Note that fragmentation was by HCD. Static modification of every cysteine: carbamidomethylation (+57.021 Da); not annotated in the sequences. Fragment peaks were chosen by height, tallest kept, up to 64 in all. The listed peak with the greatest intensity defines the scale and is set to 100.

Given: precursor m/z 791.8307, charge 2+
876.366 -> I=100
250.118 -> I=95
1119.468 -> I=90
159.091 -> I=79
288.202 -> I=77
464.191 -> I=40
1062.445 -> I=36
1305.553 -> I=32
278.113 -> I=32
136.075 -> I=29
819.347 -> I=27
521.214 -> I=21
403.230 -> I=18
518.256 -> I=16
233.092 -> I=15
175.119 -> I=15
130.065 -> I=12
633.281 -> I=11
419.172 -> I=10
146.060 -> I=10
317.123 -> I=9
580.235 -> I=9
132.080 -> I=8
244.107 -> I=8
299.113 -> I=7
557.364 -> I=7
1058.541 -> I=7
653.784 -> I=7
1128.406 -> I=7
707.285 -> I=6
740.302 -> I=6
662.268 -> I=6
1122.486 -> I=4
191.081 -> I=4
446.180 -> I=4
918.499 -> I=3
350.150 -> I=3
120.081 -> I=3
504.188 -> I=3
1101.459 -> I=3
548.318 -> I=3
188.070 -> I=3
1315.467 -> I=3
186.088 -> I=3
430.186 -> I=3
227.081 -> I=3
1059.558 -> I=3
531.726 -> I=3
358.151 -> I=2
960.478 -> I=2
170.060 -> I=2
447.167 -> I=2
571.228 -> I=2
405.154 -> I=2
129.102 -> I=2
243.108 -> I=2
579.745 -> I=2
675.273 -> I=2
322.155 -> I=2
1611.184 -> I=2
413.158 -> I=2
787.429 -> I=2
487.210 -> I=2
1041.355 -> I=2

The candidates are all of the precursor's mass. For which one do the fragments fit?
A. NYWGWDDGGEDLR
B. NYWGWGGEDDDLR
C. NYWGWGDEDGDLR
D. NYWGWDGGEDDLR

Selected: B, NYWGWGGEDDDLR.

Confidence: 99%
Explained peaks:
- 876.366: y8+
- 250.118: a2+
- 1119.468: y10+
- 159.091: imm W
- 288.202: y2+
- 464.191: b3+
- 1062.445: y9+
- 1305.553: y11+
- 278.113: b2+
- 136.075: imm Y
- 819.347: y7+
- 521.214: b4+
- 403.230: y3+
- 518.256: y4+
- 175.119: y1+
- 633.281: y5+
- 244.107: internal WG
- 707.285: b5+
- 446.180: b3-H2O+
- 350.150: internal YW
- 504.188: b4-NH3+
- 1101.459: y10-H2O+
- 430.186: internal WGW
- 531.726: y9++
- 358.151: internal GWGG
- 447.167: b3-NH3+
- 322.155: internal YW-CO
- 487.210: internal WGWG